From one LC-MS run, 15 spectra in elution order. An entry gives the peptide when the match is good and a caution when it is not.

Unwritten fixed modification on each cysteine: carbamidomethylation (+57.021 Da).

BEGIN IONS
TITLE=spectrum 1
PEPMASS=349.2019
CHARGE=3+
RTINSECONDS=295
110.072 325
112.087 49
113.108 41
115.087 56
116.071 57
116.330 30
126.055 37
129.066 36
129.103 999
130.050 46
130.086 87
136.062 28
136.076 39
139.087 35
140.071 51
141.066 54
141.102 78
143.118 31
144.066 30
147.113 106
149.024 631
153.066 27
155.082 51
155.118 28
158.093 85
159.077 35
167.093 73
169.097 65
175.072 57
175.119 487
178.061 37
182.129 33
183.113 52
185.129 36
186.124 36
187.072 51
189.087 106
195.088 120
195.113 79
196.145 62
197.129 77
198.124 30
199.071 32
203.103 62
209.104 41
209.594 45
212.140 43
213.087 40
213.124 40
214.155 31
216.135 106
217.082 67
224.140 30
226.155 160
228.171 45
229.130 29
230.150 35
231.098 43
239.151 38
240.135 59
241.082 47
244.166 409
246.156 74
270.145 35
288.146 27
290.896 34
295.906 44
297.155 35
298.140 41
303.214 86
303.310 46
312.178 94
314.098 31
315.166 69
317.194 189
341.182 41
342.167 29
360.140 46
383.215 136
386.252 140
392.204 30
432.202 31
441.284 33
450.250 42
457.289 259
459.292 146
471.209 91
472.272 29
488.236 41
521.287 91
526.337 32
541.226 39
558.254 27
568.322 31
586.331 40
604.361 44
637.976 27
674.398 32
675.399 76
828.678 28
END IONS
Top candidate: KTEEVSKPK, 90%
Modifications: none
Precursor error: +2.2 ppm
Bonds covered: 5 of 8
What each peak is: y1-H2O (129.103), y1-NH3 (130.086), y1 (147.113), b2-H2O (212.140), b2-NH3 (213.124), y2-H2O (226.155), b2 (230.150), y2 (244.166), b3-H2O (341.182), b3-NH3 (342.167), y4-H2O (441.284), b8++ (450.250), y4 (459.292), b4-NH3 (471.209), b4 (488.236)

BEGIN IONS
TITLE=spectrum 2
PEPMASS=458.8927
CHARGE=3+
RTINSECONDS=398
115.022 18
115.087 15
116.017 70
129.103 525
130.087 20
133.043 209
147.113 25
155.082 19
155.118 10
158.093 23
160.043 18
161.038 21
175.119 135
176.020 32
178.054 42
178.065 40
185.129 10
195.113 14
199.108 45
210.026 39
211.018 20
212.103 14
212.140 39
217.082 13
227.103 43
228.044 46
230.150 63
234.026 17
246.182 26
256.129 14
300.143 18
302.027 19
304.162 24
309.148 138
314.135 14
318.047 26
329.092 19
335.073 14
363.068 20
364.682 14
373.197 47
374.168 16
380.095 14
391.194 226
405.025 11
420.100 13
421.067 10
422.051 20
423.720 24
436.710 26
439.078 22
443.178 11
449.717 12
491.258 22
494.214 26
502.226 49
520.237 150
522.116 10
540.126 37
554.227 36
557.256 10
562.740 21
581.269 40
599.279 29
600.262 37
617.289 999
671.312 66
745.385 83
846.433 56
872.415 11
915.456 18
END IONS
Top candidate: DREKEPEAASSR, 60%
What each peak is: y1-NH3 (158.093), y1 (175.119), y5 (491.258), b10++ (557.256)

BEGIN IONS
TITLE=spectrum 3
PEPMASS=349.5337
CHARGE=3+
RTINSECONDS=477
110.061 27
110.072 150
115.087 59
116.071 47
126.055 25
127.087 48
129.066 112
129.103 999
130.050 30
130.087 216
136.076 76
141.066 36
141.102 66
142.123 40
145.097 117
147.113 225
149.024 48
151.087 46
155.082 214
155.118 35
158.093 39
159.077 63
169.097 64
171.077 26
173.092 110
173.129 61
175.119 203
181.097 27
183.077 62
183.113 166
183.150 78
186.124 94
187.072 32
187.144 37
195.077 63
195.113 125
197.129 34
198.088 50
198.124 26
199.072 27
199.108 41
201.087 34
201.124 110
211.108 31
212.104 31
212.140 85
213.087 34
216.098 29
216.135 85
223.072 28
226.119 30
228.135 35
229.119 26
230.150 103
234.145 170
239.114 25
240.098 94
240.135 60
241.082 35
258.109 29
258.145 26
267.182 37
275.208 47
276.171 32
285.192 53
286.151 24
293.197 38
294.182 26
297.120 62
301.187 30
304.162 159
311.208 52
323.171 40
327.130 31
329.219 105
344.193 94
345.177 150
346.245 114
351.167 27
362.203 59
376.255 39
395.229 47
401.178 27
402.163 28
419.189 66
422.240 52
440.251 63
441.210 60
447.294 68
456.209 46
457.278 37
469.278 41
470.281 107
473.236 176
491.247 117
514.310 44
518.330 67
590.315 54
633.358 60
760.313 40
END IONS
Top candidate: KTVQVEQSK, 99%
Modifications: none
Precursor error: +2.4 ppm
Bonds covered: 7 of 8
What each peak is: y1-H2O (129.103), y1-NH3 (130.087), y1 (147.113), y3-NH3++ (173.092), b2-H2O (212.140), y2-H2O (216.135), b2 (230.150), y2 (234.145), b3-H2O (311.208), b3 (329.219), y3-H2O (344.193), y3-NH3 (345.177), y3 (362.203), b4-NH3 (440.251), b4 (457.278), y4-H2O (473.236), y4 (491.247), y5 (590.315)

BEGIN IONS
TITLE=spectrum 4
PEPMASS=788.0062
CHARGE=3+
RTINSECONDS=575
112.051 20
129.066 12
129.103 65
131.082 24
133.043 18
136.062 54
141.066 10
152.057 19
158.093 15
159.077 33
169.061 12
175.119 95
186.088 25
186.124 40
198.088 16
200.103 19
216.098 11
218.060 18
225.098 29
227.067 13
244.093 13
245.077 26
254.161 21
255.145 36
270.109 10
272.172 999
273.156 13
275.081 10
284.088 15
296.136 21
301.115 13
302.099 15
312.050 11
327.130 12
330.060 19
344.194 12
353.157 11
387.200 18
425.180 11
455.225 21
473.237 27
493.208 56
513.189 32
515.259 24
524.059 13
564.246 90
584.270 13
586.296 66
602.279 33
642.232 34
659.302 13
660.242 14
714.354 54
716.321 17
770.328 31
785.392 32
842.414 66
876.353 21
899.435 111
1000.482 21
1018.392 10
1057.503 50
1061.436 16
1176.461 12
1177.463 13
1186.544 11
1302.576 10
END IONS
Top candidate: ASGKEEGGCGQDEGTGGAQAQDPR, 99%
Modifications: only the fixed ones
Precursor error: +3.4 ppm
Bonds covered: 21 of 23
What each peak is: internal GA (129.066), a2 (131.082), imm C(cam) (133.043), b2-H2O (141.066), y1-NH3 (158.093), b2 (159.077), y1 (175.119), internal GQ (186.088), internal GK (186.124), b3-H2O (198.088), internal AQ (200.103), b3 (216.098), internal GC (218.060), internal DE-H2O (227.067), internal QD (244.093), internal DE (245.077), y2-H2O (254.161), y2-NH3 (255.145), y2 (272.172), internal SGK (273.156), internal GGC (275.081), internal DEG-H2O (284.088), internal GQD (301.115), internal DEG (302.099), b4 (344.194), y3 (387.200), b5-H2O (455.225), b5 (473.237), y4 (515.259), b6-H2O (584.270), y5 (586.296), b6 (602.279), b7 (659.302), y6 (714.354), b8 (716.321), y7 (785.392), y8 (842.414), b9 (876.353), y9 (899.435), y10 (1000.482), y11 (1057.503), b11 (1061.436), b12 (1176.461), b12 isotope (1177.463), y12 (1186.544)

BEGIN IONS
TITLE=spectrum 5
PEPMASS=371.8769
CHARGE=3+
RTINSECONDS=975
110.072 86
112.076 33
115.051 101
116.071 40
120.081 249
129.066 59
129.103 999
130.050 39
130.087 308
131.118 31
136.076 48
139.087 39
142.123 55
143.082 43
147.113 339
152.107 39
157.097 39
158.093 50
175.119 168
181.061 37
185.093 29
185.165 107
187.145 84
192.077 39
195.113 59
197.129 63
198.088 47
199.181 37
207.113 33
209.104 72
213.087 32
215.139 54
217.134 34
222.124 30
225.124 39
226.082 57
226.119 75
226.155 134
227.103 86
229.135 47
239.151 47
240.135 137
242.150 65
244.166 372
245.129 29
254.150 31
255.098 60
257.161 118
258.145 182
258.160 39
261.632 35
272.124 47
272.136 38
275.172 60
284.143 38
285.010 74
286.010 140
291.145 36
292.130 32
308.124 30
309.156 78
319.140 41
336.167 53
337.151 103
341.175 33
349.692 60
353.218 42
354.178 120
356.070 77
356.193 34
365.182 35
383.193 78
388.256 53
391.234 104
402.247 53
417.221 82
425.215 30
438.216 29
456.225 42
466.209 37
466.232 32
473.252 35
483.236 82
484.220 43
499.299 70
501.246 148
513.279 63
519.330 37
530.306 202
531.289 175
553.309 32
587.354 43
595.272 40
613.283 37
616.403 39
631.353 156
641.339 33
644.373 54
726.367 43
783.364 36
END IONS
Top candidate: SPSPPTLMRK, 35%
What each peak is: y1-H2O (129.103), y1-NH3 (130.087), y1 (147.113), a2 (157.097), b2 (185.093), b3 (272.124), y3-NH3 (417.221), b5 (466.232), y4-NH3 (530.306), y5-NH3 (631.353)

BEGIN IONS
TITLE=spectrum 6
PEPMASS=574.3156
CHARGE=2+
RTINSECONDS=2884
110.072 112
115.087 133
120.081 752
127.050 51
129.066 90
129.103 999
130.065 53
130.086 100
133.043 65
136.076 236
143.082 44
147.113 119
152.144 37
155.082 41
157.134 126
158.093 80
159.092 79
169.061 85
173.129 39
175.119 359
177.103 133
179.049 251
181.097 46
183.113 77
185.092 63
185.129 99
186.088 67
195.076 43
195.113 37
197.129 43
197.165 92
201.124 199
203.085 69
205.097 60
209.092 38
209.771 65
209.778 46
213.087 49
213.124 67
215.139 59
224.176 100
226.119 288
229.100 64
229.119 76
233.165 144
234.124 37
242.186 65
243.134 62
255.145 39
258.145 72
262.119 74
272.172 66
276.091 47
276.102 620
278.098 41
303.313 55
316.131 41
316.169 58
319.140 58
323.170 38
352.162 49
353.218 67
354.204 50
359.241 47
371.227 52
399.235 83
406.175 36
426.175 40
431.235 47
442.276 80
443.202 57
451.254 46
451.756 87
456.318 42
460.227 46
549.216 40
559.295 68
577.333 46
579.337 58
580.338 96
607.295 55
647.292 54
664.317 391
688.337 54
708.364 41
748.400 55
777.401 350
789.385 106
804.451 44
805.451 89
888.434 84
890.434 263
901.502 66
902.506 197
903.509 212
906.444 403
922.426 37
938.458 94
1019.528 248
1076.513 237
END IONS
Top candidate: KLEIGFNGNR, 99%
Modifications: none
Precursor error: +1.8 ppm
Bonds covered: 7 of 9
What each peak is: imm F (120.081), y1-NH3 (158.093), y1 (175.119), b2-H2O (224.176), b2 (242.186), internal GFN (319.140), b3-H2O (353.218), b3-NH3 (354.204), b3 (371.227), y4-NH3 (443.202), y4 (460.227), y5 (607.295), y6-NH3 (647.292), y6 (664.317), y7 (777.401), y8-H2O (888.434), y8 (906.444), y9 (1019.528)
Likely interfering peptide: AAMLGQEDPPQHGLPR (3+, m/z 572.96): b2 (143.082), y2 (272.172), y4 (442.276), y5 (579.337), y7 (804.451), y8 (901.502)

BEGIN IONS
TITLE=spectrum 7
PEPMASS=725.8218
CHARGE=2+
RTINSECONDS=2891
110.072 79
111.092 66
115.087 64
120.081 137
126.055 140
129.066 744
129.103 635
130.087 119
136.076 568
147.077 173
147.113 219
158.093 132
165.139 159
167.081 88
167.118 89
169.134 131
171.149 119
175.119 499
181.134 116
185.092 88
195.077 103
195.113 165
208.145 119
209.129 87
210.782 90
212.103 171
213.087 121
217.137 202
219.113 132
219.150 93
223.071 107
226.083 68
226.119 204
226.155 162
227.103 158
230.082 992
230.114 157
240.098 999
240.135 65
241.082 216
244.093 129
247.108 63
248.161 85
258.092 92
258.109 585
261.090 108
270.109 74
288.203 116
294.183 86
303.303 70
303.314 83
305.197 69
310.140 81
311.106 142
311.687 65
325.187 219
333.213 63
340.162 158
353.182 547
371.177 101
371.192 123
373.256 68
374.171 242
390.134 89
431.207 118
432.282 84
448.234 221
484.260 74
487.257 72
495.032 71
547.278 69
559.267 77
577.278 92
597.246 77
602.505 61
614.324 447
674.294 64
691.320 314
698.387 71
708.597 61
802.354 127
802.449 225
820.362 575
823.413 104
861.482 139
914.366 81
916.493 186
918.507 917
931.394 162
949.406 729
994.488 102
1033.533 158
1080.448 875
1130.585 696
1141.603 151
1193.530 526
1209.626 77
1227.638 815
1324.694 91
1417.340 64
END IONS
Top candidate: EQLMEENECLR, 99%
Modifications: only the fixed ones
Precursor error: +4.3 ppm
Bonds covered: 9 of 10
What each peak is: y1-NH3 (158.093), y1 (175.119), a2 (230.114), b2-H2O (240.098), b2-NH3 (241.082), b2 (258.109), y2 (288.203), b3-H2O (353.182), b3 (371.192), internal MEE (390.134), y3-NH3 (431.207), y3 (448.234), y4-H2O (559.267), y4 (577.278), y5-NH3 (674.294), y5 (691.320), y6-H2O (802.354), y6 (820.362), y7-H2O (931.394), y7 (949.406), y8 (1080.448), y9 (1193.530)

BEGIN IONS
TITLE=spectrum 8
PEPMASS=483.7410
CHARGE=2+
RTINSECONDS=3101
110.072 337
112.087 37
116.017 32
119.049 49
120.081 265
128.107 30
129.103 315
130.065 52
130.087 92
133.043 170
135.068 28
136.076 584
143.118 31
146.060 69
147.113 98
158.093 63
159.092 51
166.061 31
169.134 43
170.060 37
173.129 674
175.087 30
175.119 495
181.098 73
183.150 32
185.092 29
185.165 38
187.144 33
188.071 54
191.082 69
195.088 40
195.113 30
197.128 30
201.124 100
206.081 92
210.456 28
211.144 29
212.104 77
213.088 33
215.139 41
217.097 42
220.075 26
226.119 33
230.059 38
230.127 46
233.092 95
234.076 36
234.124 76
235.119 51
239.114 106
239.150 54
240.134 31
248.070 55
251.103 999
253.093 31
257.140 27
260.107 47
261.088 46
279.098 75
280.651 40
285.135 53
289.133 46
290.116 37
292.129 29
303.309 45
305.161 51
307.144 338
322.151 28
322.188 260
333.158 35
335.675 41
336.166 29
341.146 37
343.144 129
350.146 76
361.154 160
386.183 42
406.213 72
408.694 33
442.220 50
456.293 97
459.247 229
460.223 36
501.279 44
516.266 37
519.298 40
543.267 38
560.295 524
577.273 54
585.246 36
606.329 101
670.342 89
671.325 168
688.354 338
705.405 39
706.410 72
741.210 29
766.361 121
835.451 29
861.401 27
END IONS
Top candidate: SLCSLVCK, 99%
Modifications: only the fixed ones
Precursor error: +0.0 ppm
Bonds covered: 6 of 7
What each peak is: y1-H2O (129.103), y1-NH3 (130.087), imm C(cam) (133.043), y1 (147.113), a2 (173.129), b2 (201.124), y2-H2O (289.133), y2-NH3 (290.116), y2 (307.144), a3 (333.158), b3-H2O (343.144), b3 (361.154), y3 (406.213), internal CSLV (460.223), y4 (519.298), y5 (606.329), y6 (766.361)

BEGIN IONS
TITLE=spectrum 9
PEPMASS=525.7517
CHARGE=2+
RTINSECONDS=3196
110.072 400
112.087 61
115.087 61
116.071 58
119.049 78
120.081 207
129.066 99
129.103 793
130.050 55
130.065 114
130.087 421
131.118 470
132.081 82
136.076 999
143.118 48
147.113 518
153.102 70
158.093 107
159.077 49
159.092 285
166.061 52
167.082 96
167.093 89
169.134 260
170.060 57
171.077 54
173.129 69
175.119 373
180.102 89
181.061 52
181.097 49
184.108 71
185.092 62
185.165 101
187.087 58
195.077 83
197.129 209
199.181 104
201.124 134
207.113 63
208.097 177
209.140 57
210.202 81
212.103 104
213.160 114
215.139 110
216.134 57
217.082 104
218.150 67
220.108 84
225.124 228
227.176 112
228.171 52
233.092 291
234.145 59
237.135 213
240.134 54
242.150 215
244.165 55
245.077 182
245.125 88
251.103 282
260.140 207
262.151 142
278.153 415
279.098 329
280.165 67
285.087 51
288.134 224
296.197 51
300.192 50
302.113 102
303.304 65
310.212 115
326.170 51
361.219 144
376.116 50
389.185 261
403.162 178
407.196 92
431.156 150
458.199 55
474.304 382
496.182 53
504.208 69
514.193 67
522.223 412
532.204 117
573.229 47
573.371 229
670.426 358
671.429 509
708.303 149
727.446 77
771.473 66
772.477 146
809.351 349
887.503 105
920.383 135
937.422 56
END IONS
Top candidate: LQTWDEMK, 99%
Modifications: none
Precursor error: +3.5 ppm
Bonds covered: 6 of 7
What each peak is: y1-H2O (129.103), y1-NH3 (130.087), y1 (147.113), imm W (159.092), b2-NH3 (225.124), b2 (242.150), y2 (278.153), b3-NH3 (326.170), internal DEM (376.116), y3-H2O (389.185), internal TWD (403.162), y3 (407.196), internal WDE (431.156), y4-H2O (504.208), y4 (522.223), internal TWDE (532.204), y5 (708.303), y6 (809.351), y7-NH3 (920.383)

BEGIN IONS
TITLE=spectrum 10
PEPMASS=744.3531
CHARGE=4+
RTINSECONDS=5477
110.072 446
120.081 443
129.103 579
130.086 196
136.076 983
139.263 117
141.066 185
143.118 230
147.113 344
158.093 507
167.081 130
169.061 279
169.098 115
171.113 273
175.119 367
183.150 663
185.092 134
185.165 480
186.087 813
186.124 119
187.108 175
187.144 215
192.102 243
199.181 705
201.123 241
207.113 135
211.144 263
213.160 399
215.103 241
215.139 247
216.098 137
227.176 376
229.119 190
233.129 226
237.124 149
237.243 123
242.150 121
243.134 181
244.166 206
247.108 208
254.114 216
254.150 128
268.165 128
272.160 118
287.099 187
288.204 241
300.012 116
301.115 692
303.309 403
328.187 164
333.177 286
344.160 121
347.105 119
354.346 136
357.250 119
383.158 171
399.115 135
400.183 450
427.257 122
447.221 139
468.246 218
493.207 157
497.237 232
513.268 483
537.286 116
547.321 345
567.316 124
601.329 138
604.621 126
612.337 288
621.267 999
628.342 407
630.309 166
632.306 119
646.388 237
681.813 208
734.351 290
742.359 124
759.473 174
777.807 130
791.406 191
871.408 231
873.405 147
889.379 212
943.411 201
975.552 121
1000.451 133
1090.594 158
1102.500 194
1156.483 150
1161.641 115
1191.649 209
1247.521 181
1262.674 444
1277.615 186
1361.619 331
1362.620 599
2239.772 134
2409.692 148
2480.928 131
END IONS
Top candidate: NADVLVSTTSPLGNDEPYTEHIGACGEK, 90%
Modifications: only the fixed ones
Precursor error: +5.7 ppm
Bonds covered: 13 of 27
What each peak is: imm H (110.072), y1-H2O (129.103), y1-NH3 (130.086), imm Y (136.076), y1 (147.113), a2 (158.093), b2-NH3 (169.061), b2 (186.087), internal IGA (242.150), y4++ (247.108), internal PLG (268.165), internal GND (287.099), b3 (301.115), internal DVL (328.187), y3 (333.177), internal CGE (347.105), b4-NH3 (383.158), b4 (400.183), internal DVLV (427.257), y4 (493.207), internal PLGND (497.237), b5 (513.268), b6 (612.337), y6 (621.267), y7 (734.351), y8 (871.408), y9 (1000.451), y12 (1361.619)

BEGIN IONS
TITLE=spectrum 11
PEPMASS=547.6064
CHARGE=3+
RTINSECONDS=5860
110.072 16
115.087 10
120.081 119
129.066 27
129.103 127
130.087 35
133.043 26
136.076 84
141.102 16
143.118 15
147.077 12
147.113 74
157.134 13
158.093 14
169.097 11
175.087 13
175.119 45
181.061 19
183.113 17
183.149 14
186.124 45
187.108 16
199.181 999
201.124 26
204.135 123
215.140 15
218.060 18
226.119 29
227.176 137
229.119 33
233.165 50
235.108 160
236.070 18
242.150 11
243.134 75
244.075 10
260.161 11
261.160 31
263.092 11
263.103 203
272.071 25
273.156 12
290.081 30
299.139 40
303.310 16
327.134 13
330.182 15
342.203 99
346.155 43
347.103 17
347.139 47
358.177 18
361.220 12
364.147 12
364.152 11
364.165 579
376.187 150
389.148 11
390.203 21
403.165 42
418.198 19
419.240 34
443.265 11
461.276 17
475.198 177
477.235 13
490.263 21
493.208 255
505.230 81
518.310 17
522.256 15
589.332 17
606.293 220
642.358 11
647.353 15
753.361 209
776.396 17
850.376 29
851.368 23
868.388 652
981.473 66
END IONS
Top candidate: YYVDVPQEEVPFR, 80%
What each peak is: imm F (120.081), imm Y (136.076), y1-NH3 (158.093), y1 (175.119), a2 (299.139), b2 (327.134), y3 (419.240), y4 (518.310), y5 (647.353), y6 (776.396)

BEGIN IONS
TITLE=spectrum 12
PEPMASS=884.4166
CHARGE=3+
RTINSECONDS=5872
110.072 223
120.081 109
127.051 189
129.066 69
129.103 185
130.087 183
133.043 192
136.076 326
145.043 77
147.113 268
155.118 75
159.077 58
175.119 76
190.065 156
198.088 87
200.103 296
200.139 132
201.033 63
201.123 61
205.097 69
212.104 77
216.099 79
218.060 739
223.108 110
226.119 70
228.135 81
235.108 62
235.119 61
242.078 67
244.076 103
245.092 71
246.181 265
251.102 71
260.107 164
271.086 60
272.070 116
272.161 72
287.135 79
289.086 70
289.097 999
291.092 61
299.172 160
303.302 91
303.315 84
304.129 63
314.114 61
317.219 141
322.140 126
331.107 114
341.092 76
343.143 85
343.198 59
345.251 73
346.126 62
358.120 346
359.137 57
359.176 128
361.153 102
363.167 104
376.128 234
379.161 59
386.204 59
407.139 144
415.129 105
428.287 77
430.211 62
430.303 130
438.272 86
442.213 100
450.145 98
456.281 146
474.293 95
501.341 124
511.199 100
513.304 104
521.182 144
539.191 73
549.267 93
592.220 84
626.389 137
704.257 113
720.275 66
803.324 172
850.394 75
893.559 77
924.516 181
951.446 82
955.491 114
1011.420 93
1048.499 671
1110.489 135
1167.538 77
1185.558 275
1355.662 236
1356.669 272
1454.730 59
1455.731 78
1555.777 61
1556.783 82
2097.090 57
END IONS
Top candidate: CGASYAQVMQTVGIHPTCSEEVVK, 99%
Modifications: only the fixed ones
Precursor error: +3.4 ppm
Bonds covered: 15 of 23
What each peak is: imm H (110.072), internal GA (129.066), y1-H2O (129.103), y1-NH3 (130.087), a1 (133.043), imm Y (136.076), y1 (147.113), internal AS (159.077), a2 (190.065), internal GAS-H2O (198.088), internal AQ (200.103), internal QV-CO (200.139), internal TV (201.123), internal GAS (216.099), b2 (218.060), internal SY-CO (223.108), internal QV (228.135), internal YA (235.108), internal HP (235.119), y2 (246.181), internal SY (251.102), internal MQ (260.107), b3-H2O (271.086), b3 (289.097), internal AQV (299.172), internal ASY-H2O (304.129), internal ASY (322.140), internal MQT-H2O (343.143), y3 (345.251), internal SEE (346.126), b4-H2O (358.120), internal PTC (359.137), internal QVM (359.176), internal MQT (361.153), internal YAQ (363.167), b4 (376.128), internal GASY (379.161), internal QTVG (386.204), internal AQVM (430.211), y4-H2O (456.281), y4 (474.293), a5 (511.199), b5-H2O (521.182), b5 (539.191), b6-H2O (592.220), internal PTCSEE (704.257), b7-H2O (720.275), y7 (850.394), y8 (951.446), y9 (1048.499), y10-H2O (1167.538), y10 (1185.558), y12 (1355.662), y12 isotope (1356.669), y13 (1454.730), y13 isotope (1455.731), y14 (1555.777), y14 isotope (1556.783)

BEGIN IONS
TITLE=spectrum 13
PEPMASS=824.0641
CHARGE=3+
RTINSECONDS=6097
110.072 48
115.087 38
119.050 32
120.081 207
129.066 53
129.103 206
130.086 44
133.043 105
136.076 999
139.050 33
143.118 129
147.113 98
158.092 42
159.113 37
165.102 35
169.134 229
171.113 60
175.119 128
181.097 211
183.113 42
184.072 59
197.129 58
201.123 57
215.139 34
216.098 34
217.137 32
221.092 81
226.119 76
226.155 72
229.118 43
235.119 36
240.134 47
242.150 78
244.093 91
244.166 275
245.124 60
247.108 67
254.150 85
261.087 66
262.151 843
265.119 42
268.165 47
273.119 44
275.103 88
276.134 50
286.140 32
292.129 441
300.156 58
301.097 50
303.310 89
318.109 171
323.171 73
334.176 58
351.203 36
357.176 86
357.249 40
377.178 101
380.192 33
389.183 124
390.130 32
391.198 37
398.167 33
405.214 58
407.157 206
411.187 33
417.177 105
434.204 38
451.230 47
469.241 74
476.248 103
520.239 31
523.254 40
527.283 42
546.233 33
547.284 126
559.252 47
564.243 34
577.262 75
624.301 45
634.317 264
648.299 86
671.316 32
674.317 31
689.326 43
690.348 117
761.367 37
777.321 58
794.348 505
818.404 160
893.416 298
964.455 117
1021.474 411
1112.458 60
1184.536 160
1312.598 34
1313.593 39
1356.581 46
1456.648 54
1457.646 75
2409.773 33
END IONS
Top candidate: AVYQDLQPVGSGAYGAVCSAVDSR, 99%
Modifications: only the fixed ones
Precursor error: +4.5 ppm
Bonds covered: 18 of 23
What each peak is: internal GA (129.066), imm C(cam) (133.043), imm Y (136.076), a2 (143.118), y1-NH3 (158.092), internal PV-CO (169.134), b2 (171.113), y1 (175.119), internal PV (197.129), internal DL-CO (201.123), internal SGA (216.098), internal YG (221.092), internal QP (226.119), internal DL (229.118), internal LQ (242.150), internal QD (244.093), y2-NH3 (245.124), internal PVG (254.150), y2 (262.151), internal GSGA (273.119), internal AVD (286.140), internal YQ (292.129), b3 (334.176), internal QDL (357.176), y3 (377.178), internal VYQ (391.198), internal YQD (407.157), internal PVGSGA (469.241), y4 (476.248), internal YQDL (520.239), y5 (547.284), b5-H2O (559.252), b5 (577.262), y6 (634.317), b6 (690.348), y7-NH3 (777.321), y7 (794.348), b7 (818.404), y8 (893.416), y9 (964.455), y10 (1021.474), y11 (1184.536), y13 (1312.598), y13 isotope (1313.593), y15 (1456.648), y15 isotope (1457.646)

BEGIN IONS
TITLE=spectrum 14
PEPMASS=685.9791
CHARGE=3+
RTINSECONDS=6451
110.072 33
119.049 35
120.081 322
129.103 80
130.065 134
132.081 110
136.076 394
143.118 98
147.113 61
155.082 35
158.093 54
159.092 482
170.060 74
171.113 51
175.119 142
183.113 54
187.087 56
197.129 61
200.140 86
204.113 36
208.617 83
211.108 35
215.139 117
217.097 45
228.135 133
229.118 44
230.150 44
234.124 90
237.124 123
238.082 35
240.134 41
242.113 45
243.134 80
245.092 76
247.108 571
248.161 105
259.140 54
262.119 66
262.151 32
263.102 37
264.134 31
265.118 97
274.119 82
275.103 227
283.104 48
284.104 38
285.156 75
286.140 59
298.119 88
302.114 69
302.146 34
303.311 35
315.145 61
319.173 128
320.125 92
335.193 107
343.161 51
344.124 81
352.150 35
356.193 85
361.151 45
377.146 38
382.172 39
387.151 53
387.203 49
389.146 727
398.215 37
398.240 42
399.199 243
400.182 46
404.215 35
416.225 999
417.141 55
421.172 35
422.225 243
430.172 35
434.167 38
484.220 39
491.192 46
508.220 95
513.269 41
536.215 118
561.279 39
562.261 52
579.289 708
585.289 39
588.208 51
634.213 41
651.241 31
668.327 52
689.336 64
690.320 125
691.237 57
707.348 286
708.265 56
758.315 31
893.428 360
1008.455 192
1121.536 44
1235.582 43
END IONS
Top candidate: (-17.03)-QYNFDGLNLDWQYPGSR, 99%
Modifications: cyclisation to pyroglutamate on the N-terminus
Precursor error: +1.6 ppm
Bonds covered: 15 of 16
What each peak is: imm F (120.081), imm Y (136.076), internal GL-CO (143.118), internal PG (155.082), y1-NH3 (158.093), imm W (159.092), internal GL (171.113), y1 (175.119), internal LN-CO (200.140), y4++ (208.617), internal LN (228.135), internal LD (229.118), internal NF-CO (234.124), internal PGS (242.113), a2 (247.108), internal NF (262.119), y2 (262.151), internal FD (263.102), internal DW-CO (274.119), b2 (275.103), internal GLN (285.156), internal DGL (286.140), internal DW (302.114), y3-NH3 (302.146), internal WQ (315.145), y3 (319.173), internal FDG (320.125), internal NLD (343.161), a3 (361.151), internal NFD (377.146), b3 (389.146), y4-H2O (398.215), internal GLNL (398.240), y4-NH3 (399.199), internal DGLN (400.182), y4 (416.225), internal DWQ (430.172), internal NFDG (434.167), a4 (508.220), b4 (536.215), y9++ (561.279), y5-NH3 (562.261), y5 (579.289), b5-NH3 (634.213), b5 (651.241), y6-H2O (689.336), y6-NH3 (690.320), b6-NH3 (691.237), y6 (707.348), b6 (708.265), y7 (893.428), y8 (1008.455), y9 (1121.536), y10 (1235.582)

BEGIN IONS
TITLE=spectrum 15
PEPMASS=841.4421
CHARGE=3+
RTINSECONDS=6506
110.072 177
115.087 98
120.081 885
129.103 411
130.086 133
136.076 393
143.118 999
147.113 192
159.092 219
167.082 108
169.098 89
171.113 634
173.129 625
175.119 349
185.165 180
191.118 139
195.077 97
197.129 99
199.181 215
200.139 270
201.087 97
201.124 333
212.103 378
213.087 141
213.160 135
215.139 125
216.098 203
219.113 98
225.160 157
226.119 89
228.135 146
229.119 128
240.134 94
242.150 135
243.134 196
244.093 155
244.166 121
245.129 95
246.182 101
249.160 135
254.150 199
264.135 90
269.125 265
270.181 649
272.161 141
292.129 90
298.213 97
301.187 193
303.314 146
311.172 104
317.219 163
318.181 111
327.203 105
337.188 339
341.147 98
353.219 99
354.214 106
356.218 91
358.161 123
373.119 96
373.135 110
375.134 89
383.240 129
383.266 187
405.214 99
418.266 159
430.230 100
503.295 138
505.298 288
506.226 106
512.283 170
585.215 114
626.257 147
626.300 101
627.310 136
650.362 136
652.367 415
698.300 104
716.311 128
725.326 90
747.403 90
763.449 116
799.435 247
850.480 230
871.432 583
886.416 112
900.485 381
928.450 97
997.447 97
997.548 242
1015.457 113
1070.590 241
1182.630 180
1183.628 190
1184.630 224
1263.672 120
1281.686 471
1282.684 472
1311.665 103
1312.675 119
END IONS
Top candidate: GIETGAEDLEILPNGLTFFSTGLK, 95%
Modifications: none
Precursor error: +3.7 ppm
Bonds covered: 13 of 23
What each peak is: imm F (120.081), y1-H2O (129.103), y1-NH3 (130.086), a2 (143.118), y1 (147.113), b2 (171.113), y4-NH3++ (201.124), internal PNG (269.125), a3 (272.161), y3 (317.219), internal LEI (356.218), internal EDL (358.161), internal GAED (373.135), y4 (418.266), y5 (505.298), y6 (652.367), y7 (799.435), b9 (886.416), y8 (900.485), b10-H2O (997.447), b10 (1015.457), y10 (1070.590), y11 (1184.630), y12-H2O (1263.672), y12 (1281.686), y12 isotope (1282.684)

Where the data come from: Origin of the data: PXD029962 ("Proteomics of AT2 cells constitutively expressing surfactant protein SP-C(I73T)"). The sample is from Mus musculus. Sample details: strain: C57BL/6J; material: isolated lung alveolar type 2 cells; genotype: Sftpc I73T knock-in (I73T/CreERT). Proteins were proteolysed with trypsin. For these measurements the instrument was Q Exactive HF and fragmentation was done by HCD.